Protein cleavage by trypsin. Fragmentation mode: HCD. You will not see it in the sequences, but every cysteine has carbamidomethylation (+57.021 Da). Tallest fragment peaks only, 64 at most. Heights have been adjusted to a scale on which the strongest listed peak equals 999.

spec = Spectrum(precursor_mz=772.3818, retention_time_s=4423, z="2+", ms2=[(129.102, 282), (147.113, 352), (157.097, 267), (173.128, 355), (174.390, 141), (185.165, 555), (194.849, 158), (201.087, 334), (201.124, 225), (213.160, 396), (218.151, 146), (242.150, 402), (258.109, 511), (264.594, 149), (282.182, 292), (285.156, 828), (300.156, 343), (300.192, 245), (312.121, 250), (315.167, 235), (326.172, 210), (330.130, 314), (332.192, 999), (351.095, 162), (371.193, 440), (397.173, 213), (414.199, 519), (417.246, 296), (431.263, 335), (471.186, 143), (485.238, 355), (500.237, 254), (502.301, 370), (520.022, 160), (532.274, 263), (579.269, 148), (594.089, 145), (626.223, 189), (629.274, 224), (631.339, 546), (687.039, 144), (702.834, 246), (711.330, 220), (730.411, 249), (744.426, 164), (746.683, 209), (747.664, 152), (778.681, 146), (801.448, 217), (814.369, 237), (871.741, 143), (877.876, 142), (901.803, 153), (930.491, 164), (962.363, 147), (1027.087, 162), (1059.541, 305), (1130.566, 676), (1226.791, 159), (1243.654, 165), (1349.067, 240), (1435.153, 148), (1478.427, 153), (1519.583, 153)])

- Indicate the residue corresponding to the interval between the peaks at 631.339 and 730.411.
  Difference 99.072, in line with valine (V) (residue mass 99.068).

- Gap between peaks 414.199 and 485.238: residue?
  Delta = 71.039; match: alanine (A) (residue mass 71.037).

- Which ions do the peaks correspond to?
  147.113 is y1 | 218.151 is y2 | 332.192 is y3 | 431.263 is y4 | 502.301 is y5 | 631.339 is y6 | 730.411 is y7 | 801.448 is y8 | 930.491 is y9 | 1059.541 is y10 | 1130.566 is y11 | 157.097 is b1 | 285.156 is b2 | 414.199 is b3 | 485.238 is b4 | 814.369 is b7 | 201.124 is y2-NH3 | 315.167 is y3-NH3 | 397.173 is b3-NH3 | 129.102 is a1 | 201.087 is internal EA | 258.109 is internal QE | 300.156 is internal EAV | 312.121 is internal EAE-H2O | 330.130 is internal EAE | 371.193 is internal AVEA

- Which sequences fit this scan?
    (+43.01)-LQEAEEAVEAVNAK | confident, 99%

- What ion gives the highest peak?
  The peak at m/z 332.192 is y3: the last 3 residues (NAK), charge 1+.

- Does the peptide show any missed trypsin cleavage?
  None were missed.

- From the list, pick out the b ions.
  b1, b2, b3, b4 and b7.